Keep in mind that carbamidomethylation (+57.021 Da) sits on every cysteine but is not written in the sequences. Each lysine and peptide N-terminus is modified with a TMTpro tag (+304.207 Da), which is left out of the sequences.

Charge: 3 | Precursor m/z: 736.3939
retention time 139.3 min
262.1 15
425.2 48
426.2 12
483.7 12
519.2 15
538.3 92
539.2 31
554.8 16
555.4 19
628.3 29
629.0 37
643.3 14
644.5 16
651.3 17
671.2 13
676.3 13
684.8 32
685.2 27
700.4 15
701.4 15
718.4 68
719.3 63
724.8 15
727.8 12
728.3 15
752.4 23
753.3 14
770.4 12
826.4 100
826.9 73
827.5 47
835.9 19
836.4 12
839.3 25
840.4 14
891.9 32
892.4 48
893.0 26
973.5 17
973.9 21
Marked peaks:
m/z 262.1: y2 +SR
m/z 425.2: y3 +Y
m/z 538.3: y4 +L
m/z 651.3: y5 +I
m/z 752.4: y6 +T
m/z 839.3: y7 +S
m/z 554.8: b9++
m/z 628.3: b10++ +M[Oxidation]
m/z 684.8: b11++ +L
m/z 728.3: b12++ +S
m/z 835.9: b14++ +TI
m/z 892.4: b15++ +L
m/z 973.5: b16++ +Y
m/z 826.4: b14-H2O++
m/z 426.2: y3 isotope
m/z 539.2: y4 isotope
m/z 753.3: y6 isotope
m/z 840.4: y7 isotope
Candidate: AM[Oxidation]TTGAIAAM[Oxidation]LSTILYSR
Confidence in the match: highly likely
Calculated monoisotopic mass: 2206.1662 Da
Mass error: -2.9 ppm
Bonds covered: 8 of 17
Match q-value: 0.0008
From protein: Proteasome subunit beta type-1 (PSMB1, P20618)
Location: 110-127
Species: Homo sapiens

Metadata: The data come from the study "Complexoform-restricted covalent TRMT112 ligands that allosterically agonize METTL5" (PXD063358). Material from Homo sapiens was analysed. Experimental condition: strain: Ramos; material: cells; extract: streptavidin enrichment of probe-labelled proteins (protein-directed ABPP); method: TMT multiplex, MS3, Orbitrap; multiplexed conditions: DMSO or competitors FWG-1A, FWG-1B, FWG-2A, FWG-2B (50 µM, 3 h) followed by alkyne probes FWG-3A, FWG-3B, FWG-4A, FWG-4B (10 µM, 1 h); fraction: 04. The proteins had been digested by trypsin. MS2 fragmentation method: CID. Fragment masses are of low resolution, good to about 0.5 m/z.